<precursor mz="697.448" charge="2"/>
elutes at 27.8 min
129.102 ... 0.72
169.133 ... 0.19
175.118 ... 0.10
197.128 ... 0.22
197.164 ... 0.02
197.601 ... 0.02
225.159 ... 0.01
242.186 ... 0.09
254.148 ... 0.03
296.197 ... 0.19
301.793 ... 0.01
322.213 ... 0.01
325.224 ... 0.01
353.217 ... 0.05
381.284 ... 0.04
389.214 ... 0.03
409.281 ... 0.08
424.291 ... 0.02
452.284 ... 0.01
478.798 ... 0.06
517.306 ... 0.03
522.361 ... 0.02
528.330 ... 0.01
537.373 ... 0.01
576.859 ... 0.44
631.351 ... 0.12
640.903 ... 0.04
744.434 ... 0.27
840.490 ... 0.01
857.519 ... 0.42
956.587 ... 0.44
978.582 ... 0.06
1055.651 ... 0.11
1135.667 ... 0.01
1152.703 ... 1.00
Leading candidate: IKPVVIINKVDR [firm]
Modifications: none; Chemical formula: C64H116N18O16; Calculated monoisotopic mass: 1392.8817 Da; Explained intensity: 80%; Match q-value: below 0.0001; Taxon: Sordaria macrospora; Neutral mass: 1392.881 Da
Fragment assignments:
y10+: 1152.703
y8+: 956.587
y10++: 576.859
y7+: 857.519
y6+: 744.434
int PV: 197.128
int PVV: 296.197
int PV-CO: 169.133
y5+: 631.351
y9+: 1055.651
y1+: 175.118
b2+: 242.186
int PVVI: 409.281
y8++: 478.798
y11++: 640.903
y4+: 517.306
y3+: 389.214
int PVVII: 522.361
int KPVV: 424.291
y10-NH3+: 1135.667
y7-NH3+: 840.490
b5+: 537.373
b2-NH3+: 225.159
int KPV: 325.224
y9++: 528.330
b3-NH3+: 322.213

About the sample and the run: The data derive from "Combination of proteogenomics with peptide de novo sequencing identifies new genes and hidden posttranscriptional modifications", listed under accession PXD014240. Sample organism: Sordaria macrospora. Conditions of this sample: strain: R19027 (wild type); genotype: wild type; genome: PRJNA391581; material: mycelium; time: 7 days; medium: BMM liquid medium; method: trypsin digestion, pH 8. Enzymatic digestion was performed using trypsin.